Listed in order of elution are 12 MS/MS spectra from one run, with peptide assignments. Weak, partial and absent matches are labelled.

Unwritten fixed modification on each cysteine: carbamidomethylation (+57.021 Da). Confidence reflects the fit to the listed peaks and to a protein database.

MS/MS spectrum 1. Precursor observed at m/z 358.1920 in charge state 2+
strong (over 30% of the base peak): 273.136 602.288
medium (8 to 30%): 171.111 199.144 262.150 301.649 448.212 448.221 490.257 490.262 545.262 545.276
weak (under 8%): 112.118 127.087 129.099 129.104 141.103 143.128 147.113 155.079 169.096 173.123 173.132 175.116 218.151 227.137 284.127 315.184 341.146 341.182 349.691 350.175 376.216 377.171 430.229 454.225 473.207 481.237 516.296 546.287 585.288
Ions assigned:
| m/z | ion |
|---|---|
| 175.116 | y1 +R |
| 262.150 | y2 +S |
| 377.171 | y3 +D |
| 448.212 | y4 +A |
| 545.262 | y5 +P |
| 273.136 | y5^2 |
| 602.288 | y6 +G |
| 301.649 | y6^2 |
| 171.111 | b2 +LG |
| 454.225 | b5 +PAD |
| 127.087 | int(GP-CO) |
| 141.103 | int(PA-CO) |
| 155.079 | int(GP) |
| 169.096 | int(PA) |
| 284.127 | int(PAD) |
| 341.146 | int(GPAD) |
Proposed sequence: LGPADSR
P(correct): 0.95
Mods: none; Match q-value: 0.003; Residues the ladder does not order: none

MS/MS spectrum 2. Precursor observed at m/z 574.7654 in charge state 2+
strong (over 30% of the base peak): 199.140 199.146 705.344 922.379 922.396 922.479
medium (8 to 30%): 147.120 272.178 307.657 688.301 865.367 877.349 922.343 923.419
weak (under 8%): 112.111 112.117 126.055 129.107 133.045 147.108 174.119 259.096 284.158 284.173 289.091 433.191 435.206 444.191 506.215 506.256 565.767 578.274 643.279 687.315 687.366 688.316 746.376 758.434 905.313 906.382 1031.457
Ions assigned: none made
Proposed sequence: no peptide assigned

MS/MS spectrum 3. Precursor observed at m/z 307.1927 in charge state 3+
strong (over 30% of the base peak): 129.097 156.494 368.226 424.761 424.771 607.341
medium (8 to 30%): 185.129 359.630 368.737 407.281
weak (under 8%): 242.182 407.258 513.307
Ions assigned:
| m/z | ion |
|---|---|
| 407.258 | y3 +FLK |
| 607.341 | y5 +AE |
| 368.226 | y6^2 +K |
| 424.761 | y7^2 +L |
| 185.129 | b2 +AL |
| 513.307 | b5 +KAE |
| 242.182 | y2-H2O |
Proposed sequence: ALKAEFLK
P(correct): 0.90
Mods: none; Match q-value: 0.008; Residues the ladder does not order: A4-E5, F6-K8

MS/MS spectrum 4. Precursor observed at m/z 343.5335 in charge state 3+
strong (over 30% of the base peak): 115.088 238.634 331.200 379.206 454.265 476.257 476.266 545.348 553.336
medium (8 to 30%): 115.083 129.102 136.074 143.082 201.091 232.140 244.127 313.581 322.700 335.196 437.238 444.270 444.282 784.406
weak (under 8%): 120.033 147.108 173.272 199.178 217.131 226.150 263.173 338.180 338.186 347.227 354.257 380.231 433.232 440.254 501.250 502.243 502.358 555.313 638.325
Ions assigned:
| m/z | ion |
|---|---|
| 232.140 | y2 +GR |
| 379.206 | y3 +F |
| 476.266 | y4 +P |
| 238.634 | y4^2 |
| 226.150 | b2 +KP |
| 454.265 | b4 +ID |
| 553.336 | b5 +V |
| 437.238 | b4-NH3 |
Proposed sequence: KPIDVPFGR
P(correct): 0.80
Other candidates: none of these 0.20

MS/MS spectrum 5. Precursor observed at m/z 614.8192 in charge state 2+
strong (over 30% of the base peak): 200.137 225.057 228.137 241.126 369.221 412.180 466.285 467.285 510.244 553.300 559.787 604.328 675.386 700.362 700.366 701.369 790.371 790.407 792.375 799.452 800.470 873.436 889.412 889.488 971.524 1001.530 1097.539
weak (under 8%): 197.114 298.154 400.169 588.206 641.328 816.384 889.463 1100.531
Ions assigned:
| m/z | ion |
|---|---|
| 369.221 | y3 +PPR |
| 466.285 | y4 +P |
| 553.300 | y5 +S |
| 700.366 | y6 +F |
| 799.452 | y7 +V |
| 1001.530 | y9 +DS |
| 228.137 | b3 +LGG |
| 1097.539 | y11-H2O |
| 412.180 | b5-H2O |
| 200.137 | a3 |
Proposed sequence: LGGDSVFSPPPR
P(correct): 0.95
Mods: none; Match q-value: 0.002; Residues the ladder does not order: L1-G3, D4-S5, P10-R12

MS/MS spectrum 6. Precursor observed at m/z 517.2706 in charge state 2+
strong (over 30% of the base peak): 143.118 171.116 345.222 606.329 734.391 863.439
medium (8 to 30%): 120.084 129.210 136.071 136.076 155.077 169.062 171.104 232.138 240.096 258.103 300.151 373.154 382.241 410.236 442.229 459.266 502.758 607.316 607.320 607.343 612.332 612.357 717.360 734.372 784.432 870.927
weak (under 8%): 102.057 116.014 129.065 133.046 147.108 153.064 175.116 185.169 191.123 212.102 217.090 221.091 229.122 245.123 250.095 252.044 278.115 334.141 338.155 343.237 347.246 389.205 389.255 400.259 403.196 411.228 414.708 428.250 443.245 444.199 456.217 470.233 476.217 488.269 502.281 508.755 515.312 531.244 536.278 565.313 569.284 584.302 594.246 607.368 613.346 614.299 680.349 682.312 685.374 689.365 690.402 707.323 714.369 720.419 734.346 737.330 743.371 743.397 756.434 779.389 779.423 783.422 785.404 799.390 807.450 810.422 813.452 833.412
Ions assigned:
| m/z | ion |
|---|---|
| 175.116 | y1 +R |
| 232.138 | y2 +G |
| 345.222 | y3 +L |
| 459.266 | y4 +N |
| 606.329 | y5 +F |
| 734.391 | y6 +Q |
| 863.439 | y7 +E |
| 171.116 | b2 +GL |
| 300.151 | b3 +E |
| 442.229 | y4-NH3 |
| 717.360 | y6-NH3 |
| 143.118 | a2 |
| 508.755 | p-NH3^2 |
| 240.096 | int(EQ-H2O) |
| 258.103 | int(EQ) |
| 102.057 | imm(E) |
| 607.343 | y5 iso1 |
Proposed sequence: GLEQFNLGR
P(correct): 0.90
Mods: none; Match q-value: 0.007; Residues the ladder does not order: G1-L2

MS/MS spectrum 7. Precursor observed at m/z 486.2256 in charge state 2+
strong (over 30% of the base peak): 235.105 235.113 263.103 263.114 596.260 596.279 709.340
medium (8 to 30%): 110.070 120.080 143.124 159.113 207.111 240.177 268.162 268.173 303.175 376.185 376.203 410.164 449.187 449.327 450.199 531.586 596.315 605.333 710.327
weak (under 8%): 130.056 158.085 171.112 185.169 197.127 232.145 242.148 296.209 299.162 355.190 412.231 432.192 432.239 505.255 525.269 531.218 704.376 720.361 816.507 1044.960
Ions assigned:
| m/z | ion |
|---|---|
| 232.145 | y2 +GR |
| 449.187 | y4 +GC |
| 596.260 | y5 +F |
| 709.340 | y6 +I |
| 263.103 | b2 +DF |
| 376.185 | b3 +I |
| 505.255 | b4-H2O |
| 235.105 | a2 |
| 120.080 | imm(F) |
Proposed sequence: DFIFGCGR
P(correct): 0.80
Other candidates: none of these 0.20

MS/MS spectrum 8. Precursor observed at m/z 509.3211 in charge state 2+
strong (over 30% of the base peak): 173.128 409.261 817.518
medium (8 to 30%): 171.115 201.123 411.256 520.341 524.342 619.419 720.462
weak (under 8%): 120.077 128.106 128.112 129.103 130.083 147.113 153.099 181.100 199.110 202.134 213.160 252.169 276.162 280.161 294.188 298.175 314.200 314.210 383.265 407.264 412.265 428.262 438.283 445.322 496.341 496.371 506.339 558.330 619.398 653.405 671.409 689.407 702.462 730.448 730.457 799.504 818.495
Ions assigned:
| m/z | ion |
|---|---|
| 147.113 | y1 +K |
| 407.264 | y3 +IF |
| 520.341 | y4 +I |
| 619.419 | y5 +V |
| 720.462 | y6 +T |
| 817.518 | y7 +P |
| 409.261 | y7^2 |
| 201.123 | b2 +SI |
| 298.175 | b3 +P |
| 129.103 | y1-H2O |
| 130.083 | y1-NH3 |
| 702.462 | y6-H2O |
| 799.504 | y7-H2O |
| 280.161 | b3-H2O |
| 173.128 | a2 |
| 171.115 | int(PT-CO) |
| 181.100 | int(PT-H2O) |
| 199.110 | int(PT) |
| 213.160 | int(VI) |
| 314.210 | int(TVI) |
| 411.256 | int(IPTV) |
| 524.342 | int(PTVII) |
| 671.409 | int(PTVIIF) |
| 412.265 | int(IPTV) iso1 |
Proposed sequence: SIPTVIIFK
P(correct): 0.98
Mods: none; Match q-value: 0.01; Residues the ladder does not order: S1-I2, I7-F8

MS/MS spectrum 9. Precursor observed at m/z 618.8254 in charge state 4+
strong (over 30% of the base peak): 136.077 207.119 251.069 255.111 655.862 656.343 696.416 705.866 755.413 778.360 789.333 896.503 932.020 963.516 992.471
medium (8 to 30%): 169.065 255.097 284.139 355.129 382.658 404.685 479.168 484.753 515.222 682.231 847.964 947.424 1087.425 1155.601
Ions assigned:
| m/z | ion |
|---|---|
| 963.516 | y7 |
| 655.862 | y10^2 +ALY |
| 847.964 | y14^2 |
| 896.503 | y15^2 +P |
| 932.020 | y16^2 +A |
| 778.360 | b8 |
| 947.424 | b10-NH3 |
| 136.077 | imm(Y) |
Proposed sequence: NGNNLPAPGEVVALYNQYNIRR
P(correct): 0.60
Other candidates: none of these 0.40

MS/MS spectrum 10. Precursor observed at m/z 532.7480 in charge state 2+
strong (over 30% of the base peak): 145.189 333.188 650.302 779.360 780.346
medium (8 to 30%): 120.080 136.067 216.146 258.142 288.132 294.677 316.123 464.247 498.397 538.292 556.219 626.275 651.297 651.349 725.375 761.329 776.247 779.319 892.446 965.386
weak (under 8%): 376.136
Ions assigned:
| m/z | ion |
|---|---|
| 333.188 | y2 +WK |
| 464.247 | y3 +M |
| 650.302 | y4 +W |
| 779.360 | y5 +E |
| 892.446 | y6 +L |
| 761.329 | y5-H2O |
| 258.142 | a3 |
| 651.297 | y4 iso1 |
Proposed sequence: DGLEWMWK
P(correct): 0.95
Mods: none; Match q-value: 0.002; Residues the ladder does not order: D1-G2, W7-K8

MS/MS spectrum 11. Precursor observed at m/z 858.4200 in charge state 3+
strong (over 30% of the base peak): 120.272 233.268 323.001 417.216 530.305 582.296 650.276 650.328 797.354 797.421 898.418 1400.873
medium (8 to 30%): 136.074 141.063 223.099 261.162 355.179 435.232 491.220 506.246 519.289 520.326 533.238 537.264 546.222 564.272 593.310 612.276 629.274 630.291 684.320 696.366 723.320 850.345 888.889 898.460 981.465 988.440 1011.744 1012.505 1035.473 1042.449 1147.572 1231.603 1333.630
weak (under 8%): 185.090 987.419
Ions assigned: none made
Proposed sequence: not identified

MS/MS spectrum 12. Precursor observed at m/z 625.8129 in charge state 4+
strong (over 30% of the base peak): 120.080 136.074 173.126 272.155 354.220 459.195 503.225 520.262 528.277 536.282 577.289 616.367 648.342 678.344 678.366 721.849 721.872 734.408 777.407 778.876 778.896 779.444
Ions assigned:
| m/z | ion |
|---|---|
| 520.262 | y4 |
| 577.289 | y5 +G |
| 678.344 | y6 +T |
| 777.407 | y7 +V |
| 778.896 | y13^2 |
| 459.195 | b4 |
| 503.225 | y4-NH3 |
| 173.126 | a2 |
| 120.080 | imm(F) |
Proposed sequence: TVEELADSVDFFRDVVTGPFEK
P(correct): 0.90
Mods: none; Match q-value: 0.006; Residues the ladder does not order: T1-E4, L5-V9, D10-V15, P19-K22

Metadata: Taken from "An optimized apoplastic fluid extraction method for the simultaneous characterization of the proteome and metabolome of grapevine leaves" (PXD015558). Sample from Vitis vinifera. The sample: material: leaf apoplastic fluid; extract: apoplastic proteins, methanol/ammonium acetate precipitated, in-gel trypsin digest. The digesting enzyme was trypsin. Instrument of acquisition: TripleTOF 6600.